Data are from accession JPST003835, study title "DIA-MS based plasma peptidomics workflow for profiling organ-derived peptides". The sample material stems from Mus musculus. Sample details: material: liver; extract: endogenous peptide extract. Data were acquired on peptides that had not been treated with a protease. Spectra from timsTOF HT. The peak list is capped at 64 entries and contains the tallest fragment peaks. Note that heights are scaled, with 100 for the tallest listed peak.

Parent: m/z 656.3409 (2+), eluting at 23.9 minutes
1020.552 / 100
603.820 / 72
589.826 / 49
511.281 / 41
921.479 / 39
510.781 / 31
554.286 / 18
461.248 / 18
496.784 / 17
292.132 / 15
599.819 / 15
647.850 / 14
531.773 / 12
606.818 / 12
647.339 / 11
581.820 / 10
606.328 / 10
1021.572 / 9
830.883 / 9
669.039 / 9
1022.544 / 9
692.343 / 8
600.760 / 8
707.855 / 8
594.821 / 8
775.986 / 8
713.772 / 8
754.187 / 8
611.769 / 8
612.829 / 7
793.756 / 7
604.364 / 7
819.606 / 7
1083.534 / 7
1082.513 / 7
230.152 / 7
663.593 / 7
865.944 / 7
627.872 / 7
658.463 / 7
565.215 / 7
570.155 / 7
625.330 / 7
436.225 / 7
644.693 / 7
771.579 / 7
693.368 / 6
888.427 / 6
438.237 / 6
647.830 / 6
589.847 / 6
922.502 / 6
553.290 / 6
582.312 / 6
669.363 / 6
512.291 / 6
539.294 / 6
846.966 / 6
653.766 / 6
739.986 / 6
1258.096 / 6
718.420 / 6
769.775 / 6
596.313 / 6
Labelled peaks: y2 +WS 292.132; y9 1082.513; b2 +TK 230.152; b5 +GRY 606.328; b6 +S 693.368; b8 +LD 921.479; b8^2 461.248; b9 +V 1020.552; b9^2 510.781; b10^2 +W 603.820; b10-18^2 594.821; prec-18^2 647.339; prec-17^2 647.830
Best candidate: TKGRYSLDVWS
How sure: high, 99%
PTMs: none; Monoisotopic mass: 1310.6619 Da; Precursor mass error: +4.1 ppm; Backbone bonds with an ion: 6 of 10; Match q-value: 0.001; Protein's organism: Mus musculus; Observed mass: 1310.667 Da